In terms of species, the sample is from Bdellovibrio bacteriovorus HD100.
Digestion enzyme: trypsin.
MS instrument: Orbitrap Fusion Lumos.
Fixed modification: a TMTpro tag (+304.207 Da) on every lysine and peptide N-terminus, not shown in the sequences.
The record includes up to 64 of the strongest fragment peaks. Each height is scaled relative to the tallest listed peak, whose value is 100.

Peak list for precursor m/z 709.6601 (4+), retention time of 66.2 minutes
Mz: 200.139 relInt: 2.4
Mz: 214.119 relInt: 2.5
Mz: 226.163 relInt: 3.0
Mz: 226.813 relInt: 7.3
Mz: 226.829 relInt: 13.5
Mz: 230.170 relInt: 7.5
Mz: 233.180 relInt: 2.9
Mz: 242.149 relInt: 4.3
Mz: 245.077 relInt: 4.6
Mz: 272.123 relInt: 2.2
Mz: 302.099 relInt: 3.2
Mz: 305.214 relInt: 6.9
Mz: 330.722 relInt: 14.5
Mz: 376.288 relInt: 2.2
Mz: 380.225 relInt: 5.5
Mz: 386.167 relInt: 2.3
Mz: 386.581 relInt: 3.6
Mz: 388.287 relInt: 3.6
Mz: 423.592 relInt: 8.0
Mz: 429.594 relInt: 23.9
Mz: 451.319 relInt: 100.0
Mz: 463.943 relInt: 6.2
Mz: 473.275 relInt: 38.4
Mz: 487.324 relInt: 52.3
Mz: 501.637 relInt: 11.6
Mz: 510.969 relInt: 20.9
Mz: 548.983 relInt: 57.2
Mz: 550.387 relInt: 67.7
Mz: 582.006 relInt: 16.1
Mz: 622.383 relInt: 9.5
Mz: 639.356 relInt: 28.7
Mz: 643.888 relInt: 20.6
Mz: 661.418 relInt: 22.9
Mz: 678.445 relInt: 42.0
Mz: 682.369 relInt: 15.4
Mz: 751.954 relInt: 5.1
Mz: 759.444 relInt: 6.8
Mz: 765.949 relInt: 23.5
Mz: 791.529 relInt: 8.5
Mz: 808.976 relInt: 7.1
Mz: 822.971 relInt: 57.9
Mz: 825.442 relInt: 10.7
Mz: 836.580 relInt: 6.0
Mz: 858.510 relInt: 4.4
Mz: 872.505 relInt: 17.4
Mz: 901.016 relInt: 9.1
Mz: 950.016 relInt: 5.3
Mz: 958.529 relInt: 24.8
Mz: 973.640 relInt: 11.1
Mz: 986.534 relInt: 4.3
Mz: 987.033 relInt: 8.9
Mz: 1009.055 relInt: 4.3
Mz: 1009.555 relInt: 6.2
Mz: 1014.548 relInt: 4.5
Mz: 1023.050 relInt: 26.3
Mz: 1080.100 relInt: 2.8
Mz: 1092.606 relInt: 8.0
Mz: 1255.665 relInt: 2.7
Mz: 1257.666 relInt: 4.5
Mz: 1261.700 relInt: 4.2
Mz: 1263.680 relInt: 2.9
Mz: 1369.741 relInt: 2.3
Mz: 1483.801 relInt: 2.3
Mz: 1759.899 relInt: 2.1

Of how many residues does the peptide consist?
Residues: 17.

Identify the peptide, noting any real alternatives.
VKHPSEMLNVGDEIQVK
How sure: almost certain

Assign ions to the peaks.
int NV at 214.119, y1^2 at 226.163, int IQ at 242.149, int DE at 245.077, int VGD at 272.123, int GDE at 302.099, intact tag at 305.214, a1 at 376.288, int NVGD at 386.167, b5^3 at 386.581, b6^3 at 429.594, y1 at 451.319, b7^3 at 473.275, b3^2 at 487.324, b8^3 at 510.969, b9^3 at 548.983, y2 at 550.387, b10^3 at 582.006, b12^3 at 639.356, b6^2 at 643.888, y3-NH3 at 661.418, y3 at 678.445, b13^3 at 682.369, b8^2 at 765.949, y4 at 791.529, b9^2 at 822.971, b2 at 836.580, b10^2 at 872.505, b11^2 at 901.016, b12-NH3^2 at 950.016, b12^2 at 958.529, b3 at 973.640, b13^2 at 1023.050
Probably co-isolated: SVNYGPLGYIHNGK [z=3] - y3 at 622.383, y4 at 759.444, b5 at 825.442, y7 at 1092.606, b9 at 1255.665